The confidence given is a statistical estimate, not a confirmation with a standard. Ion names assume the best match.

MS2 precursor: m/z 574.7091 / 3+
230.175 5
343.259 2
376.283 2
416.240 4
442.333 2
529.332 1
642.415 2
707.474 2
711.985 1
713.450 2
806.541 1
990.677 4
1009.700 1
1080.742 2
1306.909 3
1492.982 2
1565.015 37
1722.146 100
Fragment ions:
y1 +K[+229.1629]: 376.28
y4 +YLK[+229.1629]: 1009.70
y5 +A: 1080.74
y7 +LI: 1306.91
b2 +[+229.1629]-AD: 416.24
b3 +L: 529.33
b4 +I: 642.42
b5 +A: 713.45
precursor: 1722.15
cleaved tag: 230.18
Rank 1: [+229.1629]-ADLIAYLK[+229.1629]K[+229.1629] - very likely, 90%
Modifications: a TMT 6/10/11-plex tag on the N-terminus, a TMT 6/10/11-plex tag on K8 and a TMT 6/10/11-plex tag on K9; Formula: C73[13C]12H143N14[15N]3O19; Monoisotopic mass: 1721.1060 Da; Precursor mass error: -0.3 ppm; Explained intensity: 71%; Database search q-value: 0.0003; Species: Mus musculus

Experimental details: The origin of the sample is Mus musculus. Proteolysis was carried out with trypsin. MS/MS acquired on LTQ Orbitrap Velos. Fragment m/z values are singly charged equivalents where a charge could be assigned, and as recorded otherwise.